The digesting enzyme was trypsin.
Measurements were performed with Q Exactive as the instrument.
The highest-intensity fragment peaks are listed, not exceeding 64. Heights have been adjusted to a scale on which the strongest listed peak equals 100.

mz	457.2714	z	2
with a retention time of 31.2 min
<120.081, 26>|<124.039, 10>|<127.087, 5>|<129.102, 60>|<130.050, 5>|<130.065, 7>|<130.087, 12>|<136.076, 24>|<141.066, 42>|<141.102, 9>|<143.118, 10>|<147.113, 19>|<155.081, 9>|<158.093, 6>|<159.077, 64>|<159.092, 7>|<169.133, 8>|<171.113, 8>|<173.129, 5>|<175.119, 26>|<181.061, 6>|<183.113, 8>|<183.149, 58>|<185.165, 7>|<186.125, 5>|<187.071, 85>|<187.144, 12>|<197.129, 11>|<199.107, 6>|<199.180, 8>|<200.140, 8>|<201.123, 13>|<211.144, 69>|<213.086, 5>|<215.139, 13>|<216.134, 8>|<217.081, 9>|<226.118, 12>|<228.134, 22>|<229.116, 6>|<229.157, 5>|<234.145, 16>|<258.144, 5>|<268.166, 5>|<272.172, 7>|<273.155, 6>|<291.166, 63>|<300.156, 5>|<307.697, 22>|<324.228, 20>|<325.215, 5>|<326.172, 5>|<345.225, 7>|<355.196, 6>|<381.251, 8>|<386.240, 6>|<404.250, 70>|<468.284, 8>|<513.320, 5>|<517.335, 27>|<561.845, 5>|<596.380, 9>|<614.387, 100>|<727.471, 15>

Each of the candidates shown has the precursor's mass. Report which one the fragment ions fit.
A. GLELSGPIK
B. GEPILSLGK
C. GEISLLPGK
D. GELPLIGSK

Option D, GELPLIGSK.

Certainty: 0.99
Marked peaks: 147.113 -> y1, 234.145 -> y2, 291.166 -> y3, 404.250 -> y4, 517.335 -> y5, 614.387 -> y6, 307.697 -> y6^2, 727.471 -> y7, 187.071 -> b2, 300.156 -> b3, 129.102 -> y1-18, 130.087 -> y1-17, 216.134 -> y2-18, 273.155 -> y3-18, 386.240 -> y4-18, 596.380 -> y6-18, 159.077 -> a2, 143.118 -> internal IG-28, 171.113 -> internal IG, 183.149 -> internal LP-28, 211.144 -> internal LP, 258.144 -> internal IGS, 324.228 -> internal LPL, 381.251 -> internal PLIG, 468.284 -> internal PLIGS